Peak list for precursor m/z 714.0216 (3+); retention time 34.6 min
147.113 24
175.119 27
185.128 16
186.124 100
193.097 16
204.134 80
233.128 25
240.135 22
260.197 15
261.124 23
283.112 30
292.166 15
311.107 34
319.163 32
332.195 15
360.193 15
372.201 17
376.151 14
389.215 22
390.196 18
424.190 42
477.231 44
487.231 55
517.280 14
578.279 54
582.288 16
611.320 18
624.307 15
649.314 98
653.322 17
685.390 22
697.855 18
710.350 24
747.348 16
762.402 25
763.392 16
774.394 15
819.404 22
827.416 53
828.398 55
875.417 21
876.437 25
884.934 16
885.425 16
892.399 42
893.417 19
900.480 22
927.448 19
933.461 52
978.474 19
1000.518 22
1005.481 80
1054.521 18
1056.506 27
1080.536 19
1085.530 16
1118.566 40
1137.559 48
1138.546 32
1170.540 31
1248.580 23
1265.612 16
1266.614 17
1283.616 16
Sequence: (cam)-KWDPYKQGFGNIATSADGK
Conf.: 0.85
PTMs: carbamidomethylation on the N-terminus | Mass error: +2.1 ppm | Share of listed intensity explained: 51% | Bond coverage: 17 of 18 | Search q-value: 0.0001
Peak labels:
- y1+, 147.11
- int IA, 185.13
- b1+, 186.12
- y2+, 204.13
- int PY-CO, 233.13
- int PY, 261.12
- int YK, 292.17
- y3+, 319.16
- b2+, 372.20
- int DPY, 376.15
- y4+, 390.20
- y5+, 477.23
- b3+, 487.23
- int PYKQ, 517.28
- y6+, 578.28
- y7+, 649.31
- b5+, 747.35
- y8+, 762.40
- y16++, 827.42
- y9+, 876.44
- y17++, 884.93
- y10+, 933.46
- y11+, 1080.54
- y12+, 1137.56
- y13-NH3+, 1248.58
- y13+, 1265.61
- y13+ isotope, 1266.61

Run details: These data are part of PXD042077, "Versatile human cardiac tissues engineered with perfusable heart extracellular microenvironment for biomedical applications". Source species: Sus scrofa domesticus. Conditions of this sample: material: decellularized heart extracellular matrix hydrogel. Protease used: trypsin. MS/MS on Q Exactive HF, fragmentation by HCD.